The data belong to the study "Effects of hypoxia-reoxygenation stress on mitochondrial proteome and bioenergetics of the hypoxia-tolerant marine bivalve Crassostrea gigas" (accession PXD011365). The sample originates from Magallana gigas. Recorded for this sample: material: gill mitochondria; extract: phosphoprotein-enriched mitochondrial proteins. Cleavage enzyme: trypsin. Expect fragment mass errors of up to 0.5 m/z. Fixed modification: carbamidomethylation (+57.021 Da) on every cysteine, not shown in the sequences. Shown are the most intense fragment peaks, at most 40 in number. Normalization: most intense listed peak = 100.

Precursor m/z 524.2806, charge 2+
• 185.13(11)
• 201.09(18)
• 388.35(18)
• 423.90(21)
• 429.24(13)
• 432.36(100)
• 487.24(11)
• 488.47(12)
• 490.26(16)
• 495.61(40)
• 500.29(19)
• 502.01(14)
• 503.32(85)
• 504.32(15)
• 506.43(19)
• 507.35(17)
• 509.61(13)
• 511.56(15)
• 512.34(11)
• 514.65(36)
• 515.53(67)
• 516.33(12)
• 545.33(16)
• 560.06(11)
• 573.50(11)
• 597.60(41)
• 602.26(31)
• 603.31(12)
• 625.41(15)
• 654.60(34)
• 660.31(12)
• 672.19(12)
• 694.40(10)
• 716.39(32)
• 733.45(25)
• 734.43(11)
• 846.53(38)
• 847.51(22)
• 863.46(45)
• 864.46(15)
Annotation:
388.35,y(3) +NVR
503.32,y(4) +D
602.26,y(5) +V
716.39,y(6) +N
863.46,y(7) +F
432.36,y(7)++
185.13,b(2) +LA
545.33,b(5) +FNV
660.31,b(6) +D
429.24,b(4)-NH3
515.53,p-H2O++
504.32,y(4) iso1
603.31,y(5) iso1
864.46,y(7) iso1
Plausible peptides:
* LAFNVDNVR | 99%
Monoisotopic mass: 1046.5509 Da
Mass error: -4.0 ppm
Explained intensity: 48%
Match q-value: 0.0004
Measured neutral mass: 1046.547 Da